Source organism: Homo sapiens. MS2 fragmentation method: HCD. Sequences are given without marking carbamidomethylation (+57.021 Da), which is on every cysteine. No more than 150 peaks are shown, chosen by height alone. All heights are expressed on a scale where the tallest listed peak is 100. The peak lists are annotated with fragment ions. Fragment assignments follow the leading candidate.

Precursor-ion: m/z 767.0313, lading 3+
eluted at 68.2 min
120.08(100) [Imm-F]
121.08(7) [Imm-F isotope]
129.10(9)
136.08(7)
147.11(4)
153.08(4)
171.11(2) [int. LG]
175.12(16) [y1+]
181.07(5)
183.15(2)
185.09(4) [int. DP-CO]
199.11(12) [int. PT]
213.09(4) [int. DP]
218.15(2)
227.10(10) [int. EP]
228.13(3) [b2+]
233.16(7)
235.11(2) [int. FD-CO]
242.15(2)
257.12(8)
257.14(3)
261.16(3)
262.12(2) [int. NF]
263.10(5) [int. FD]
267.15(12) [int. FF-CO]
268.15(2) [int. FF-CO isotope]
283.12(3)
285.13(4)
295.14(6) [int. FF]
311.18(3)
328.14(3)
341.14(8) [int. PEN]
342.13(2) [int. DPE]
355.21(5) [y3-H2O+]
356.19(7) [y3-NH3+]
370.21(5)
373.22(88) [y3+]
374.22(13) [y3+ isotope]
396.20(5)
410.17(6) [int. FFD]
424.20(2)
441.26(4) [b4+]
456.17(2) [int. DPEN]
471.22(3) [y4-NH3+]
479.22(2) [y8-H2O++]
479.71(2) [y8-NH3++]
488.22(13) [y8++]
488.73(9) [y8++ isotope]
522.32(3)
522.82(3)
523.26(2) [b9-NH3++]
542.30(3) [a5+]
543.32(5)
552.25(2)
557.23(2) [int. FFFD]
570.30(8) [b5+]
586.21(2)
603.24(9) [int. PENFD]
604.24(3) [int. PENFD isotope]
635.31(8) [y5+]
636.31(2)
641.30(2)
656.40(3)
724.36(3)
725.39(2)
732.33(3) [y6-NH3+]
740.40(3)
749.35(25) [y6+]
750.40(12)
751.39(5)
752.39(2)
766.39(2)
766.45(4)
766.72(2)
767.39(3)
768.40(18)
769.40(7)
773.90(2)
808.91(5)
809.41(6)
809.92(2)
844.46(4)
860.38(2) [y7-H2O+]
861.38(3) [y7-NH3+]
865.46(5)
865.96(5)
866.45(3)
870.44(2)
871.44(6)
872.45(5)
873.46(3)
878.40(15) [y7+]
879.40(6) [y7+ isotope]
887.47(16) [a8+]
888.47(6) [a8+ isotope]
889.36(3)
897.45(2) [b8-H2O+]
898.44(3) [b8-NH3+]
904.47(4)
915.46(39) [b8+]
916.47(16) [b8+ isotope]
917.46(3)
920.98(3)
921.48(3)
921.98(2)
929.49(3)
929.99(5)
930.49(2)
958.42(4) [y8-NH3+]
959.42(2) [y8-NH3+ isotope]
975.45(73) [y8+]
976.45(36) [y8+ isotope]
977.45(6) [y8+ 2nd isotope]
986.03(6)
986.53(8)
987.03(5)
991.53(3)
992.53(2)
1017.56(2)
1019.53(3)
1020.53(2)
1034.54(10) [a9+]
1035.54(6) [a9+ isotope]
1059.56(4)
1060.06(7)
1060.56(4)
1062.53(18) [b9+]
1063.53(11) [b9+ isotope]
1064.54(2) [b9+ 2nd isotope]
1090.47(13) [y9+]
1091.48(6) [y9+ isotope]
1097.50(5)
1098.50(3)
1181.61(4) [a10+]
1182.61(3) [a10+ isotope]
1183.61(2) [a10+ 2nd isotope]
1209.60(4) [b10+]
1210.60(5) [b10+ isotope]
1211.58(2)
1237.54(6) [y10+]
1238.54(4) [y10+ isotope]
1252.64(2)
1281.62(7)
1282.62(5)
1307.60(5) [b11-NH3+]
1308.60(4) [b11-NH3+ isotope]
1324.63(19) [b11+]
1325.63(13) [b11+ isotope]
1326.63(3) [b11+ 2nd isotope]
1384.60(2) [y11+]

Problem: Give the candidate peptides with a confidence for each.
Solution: (carb)-ALGREPTFFFDPENFDPTR
Assignment confidence: 0.99